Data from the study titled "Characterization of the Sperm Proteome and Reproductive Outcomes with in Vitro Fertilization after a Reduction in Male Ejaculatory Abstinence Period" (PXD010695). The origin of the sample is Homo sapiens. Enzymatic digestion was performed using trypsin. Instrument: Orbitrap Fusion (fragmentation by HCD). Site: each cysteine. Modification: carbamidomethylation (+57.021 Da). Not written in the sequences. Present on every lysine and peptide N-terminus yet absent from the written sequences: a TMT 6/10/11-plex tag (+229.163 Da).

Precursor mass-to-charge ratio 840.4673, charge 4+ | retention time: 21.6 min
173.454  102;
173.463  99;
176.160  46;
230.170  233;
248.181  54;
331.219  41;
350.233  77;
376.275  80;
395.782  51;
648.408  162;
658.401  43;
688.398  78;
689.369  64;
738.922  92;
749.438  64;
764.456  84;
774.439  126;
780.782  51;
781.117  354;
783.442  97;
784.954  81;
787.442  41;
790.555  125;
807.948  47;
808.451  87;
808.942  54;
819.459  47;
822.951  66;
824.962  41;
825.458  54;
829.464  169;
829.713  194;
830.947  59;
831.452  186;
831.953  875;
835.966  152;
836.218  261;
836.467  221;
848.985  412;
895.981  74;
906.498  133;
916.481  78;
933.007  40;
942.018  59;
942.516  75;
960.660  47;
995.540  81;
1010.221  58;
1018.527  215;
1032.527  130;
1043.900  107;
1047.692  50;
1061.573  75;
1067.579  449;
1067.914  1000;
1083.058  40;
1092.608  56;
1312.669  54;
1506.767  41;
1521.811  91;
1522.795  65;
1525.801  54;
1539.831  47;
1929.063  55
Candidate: TTQETIDKTAN(deam)QASDTFSGIGKK
Confidence: 98%
Mods: deamidation on N11; Monoisotopic mass: 3357.8439 Da; Matched intensity: 54%; Backbone bonds with an ion: 16 of 22; Neutral mass: 3357.840 Da; Order taken from the database: T2-E4, T5-I6, S14-D15, G19-I20, G21-K22
Fragment annotation: 831.953 b11^2+, 848.985 y12^2+, 781.117 y16^3+, 836.218 precursor-NH3^4+, 230.170 cleaved tag, 836.467 precursor-NH3^4+ iso1, 1018.527 b7, 648.408 y8^2+, 835.966 precursor-H2O^4+, 906.498 y13^2+, 1032.527 b15^2+, 774.439 b10^2+, 790.555 y3, 738.922 b9^2+, 784.954 y11^2+, 376.275 y1, 688.398 b8^2+, 942.516 y14^2+ iso1, 895.981 b12^2+, 822.951 b11-H2O^2+, 749.438 y10^2+, 689.369 b4, 942.018 y14^2+, 1010.221 y22^3+, 395.782 y3^2+, 1047.692 y6, 819.459 y17^3+, 960.660 y5, 331.219 b1, 933.007 y14-H2O^2+, 1083.058 b16^2+